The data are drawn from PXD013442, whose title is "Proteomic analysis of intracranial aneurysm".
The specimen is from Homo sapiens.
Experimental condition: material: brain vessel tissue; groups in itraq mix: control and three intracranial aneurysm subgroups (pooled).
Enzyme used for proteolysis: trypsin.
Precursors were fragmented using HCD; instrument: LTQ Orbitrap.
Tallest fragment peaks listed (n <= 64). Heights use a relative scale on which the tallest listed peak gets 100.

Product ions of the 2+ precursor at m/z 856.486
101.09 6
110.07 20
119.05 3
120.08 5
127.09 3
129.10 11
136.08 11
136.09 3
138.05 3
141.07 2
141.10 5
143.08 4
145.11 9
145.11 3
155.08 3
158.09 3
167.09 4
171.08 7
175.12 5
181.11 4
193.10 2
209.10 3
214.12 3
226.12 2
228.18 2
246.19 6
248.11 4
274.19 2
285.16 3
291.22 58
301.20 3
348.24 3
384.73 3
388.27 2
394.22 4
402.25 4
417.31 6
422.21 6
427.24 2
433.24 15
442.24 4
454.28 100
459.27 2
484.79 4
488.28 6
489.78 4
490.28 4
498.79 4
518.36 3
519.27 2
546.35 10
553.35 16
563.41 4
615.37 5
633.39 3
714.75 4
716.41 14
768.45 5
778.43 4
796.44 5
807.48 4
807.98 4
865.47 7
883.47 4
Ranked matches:
#1 (+144.10)-K(+144.10)ESYSIYVYK(+144.10), near certain, 99%
PTMs: an iTRAQ 4-plex tag on the N-terminus, an iTRAQ 4-plex tag on K1 and an iTRAQ 4-plex tag on K10; Cleavages seen: 9 of 9; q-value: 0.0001; Measured neutral mass: 1710.957 Da; Residues whose order the peaks leave open: none
Peak labels: 136.08 (imm. Y); 145.11 (cleaved tag); 274.19 (y(1)-NH3); 291.22 (y(1)); 417.31 (b(1)); 433.24 (b(5)-H2O²⁺); 442.24 (b(5)²⁺); 454.28 (y(2)); 489.78 (b(6)-H2O²⁺); 490.28 (b(6)-H2O²⁺ M+1); 498.79 (b(6)²⁺); 518.36 (a(2)); 546.35 (b(2)); 553.35 (y(3)); 615.37 (b(3)-H2O); 633.39 (b(3)); 716.41 (y(4)); 768.45 (a(4)); 778.43 (b(4)-H2O); 796.44 (b(4)); 865.47 (b(5)-H2O); 883.47 (b(5))